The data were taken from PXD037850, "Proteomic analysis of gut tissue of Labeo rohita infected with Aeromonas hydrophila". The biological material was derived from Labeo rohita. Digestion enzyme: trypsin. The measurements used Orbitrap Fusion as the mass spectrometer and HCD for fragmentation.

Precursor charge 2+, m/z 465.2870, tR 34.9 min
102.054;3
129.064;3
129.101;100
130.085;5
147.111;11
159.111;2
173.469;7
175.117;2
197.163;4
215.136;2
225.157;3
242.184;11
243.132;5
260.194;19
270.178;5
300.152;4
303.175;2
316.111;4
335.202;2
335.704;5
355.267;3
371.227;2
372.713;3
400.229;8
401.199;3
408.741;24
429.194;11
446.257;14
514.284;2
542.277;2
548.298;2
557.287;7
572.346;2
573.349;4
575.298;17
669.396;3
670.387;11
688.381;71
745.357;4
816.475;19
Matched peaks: y1 (147.111); y2 (260.194); y4 (446.257); y5 (575.298); y6 (688.381); y7 (816.475); y7++ (408.741); b2 (242.184); b3 (355.267); y1-H2O (129.101); y1-NH3 (130.085); y3-H2O (371.227); y5-H2O (557.287); y7-NH3++ (400.229); b2-NH3 (225.157); internal LE-CO (215.136); internal LE (243.132); internal LEG (300.152); internal EGE (316.111); internal LEGE (429.194); immonium E (102.054)
Proposed sequence: IKLEGELK (prob. 0.99)
Modifications: none
Intensity explained: 83%
Bonds covered: 6 of 7
Measured neutral mass: 928.559 Da
Residues whose order the peaks leave open: G5-E6